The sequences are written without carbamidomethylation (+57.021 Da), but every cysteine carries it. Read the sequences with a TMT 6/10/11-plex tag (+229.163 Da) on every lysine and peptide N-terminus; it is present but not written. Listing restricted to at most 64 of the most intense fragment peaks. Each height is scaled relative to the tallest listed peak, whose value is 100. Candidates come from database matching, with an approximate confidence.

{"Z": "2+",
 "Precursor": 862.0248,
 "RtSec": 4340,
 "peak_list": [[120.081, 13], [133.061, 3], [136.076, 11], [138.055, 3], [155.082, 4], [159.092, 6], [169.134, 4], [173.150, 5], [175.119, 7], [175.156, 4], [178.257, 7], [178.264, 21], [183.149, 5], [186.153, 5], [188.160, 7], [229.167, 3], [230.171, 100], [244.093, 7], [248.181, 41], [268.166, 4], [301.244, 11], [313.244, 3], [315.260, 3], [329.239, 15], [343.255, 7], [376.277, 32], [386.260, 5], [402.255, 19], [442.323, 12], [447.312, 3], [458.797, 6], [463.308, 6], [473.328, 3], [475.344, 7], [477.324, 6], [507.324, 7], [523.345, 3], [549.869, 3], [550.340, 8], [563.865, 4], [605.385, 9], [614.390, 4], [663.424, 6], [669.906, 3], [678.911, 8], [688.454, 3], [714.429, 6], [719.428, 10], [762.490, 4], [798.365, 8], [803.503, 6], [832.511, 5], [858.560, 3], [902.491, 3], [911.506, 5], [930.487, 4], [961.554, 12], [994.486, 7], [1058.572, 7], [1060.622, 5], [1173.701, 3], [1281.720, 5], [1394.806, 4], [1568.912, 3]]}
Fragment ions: tag ion at 230.17 | y1 at 376.28 | b1 at 329.24 | b6 at 961.55 | b2 at 442.32 | imm. Y at 136.08 | a1 at 301.24 | b4 at 719.43 | b3 at 605.39 | y3 at 550.34 | y4 at 663.42 | y2 at 463.31 | b5 at 832.51 | b7 at 1060.62 | y9 at 1281.72 | y5 at 762.49 | y10 at 1394.81 | b8 at 1173.70
Best match: VLYNLEVLSSK [very high]
Error: +1.0 ppm
Share of listed intensity explained: 46%
Backbone bonds with an ion: 10 of 10

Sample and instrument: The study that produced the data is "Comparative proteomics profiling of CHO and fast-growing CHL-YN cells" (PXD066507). Origin (species): Cricetulus griseus. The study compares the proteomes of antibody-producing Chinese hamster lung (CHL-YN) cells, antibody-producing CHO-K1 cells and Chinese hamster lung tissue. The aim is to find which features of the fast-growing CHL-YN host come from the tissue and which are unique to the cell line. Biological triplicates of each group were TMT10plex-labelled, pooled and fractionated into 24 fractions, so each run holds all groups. Sample details: tmt channels: CHO-K1-IgG cells, CHL-YN-IgG cells, lung tissue (triplicates); fraction: 24. Enzyme: trypsin. For these measurements the instrument was Orbitrap Fusion Lumos and fragmentation was done by HCD.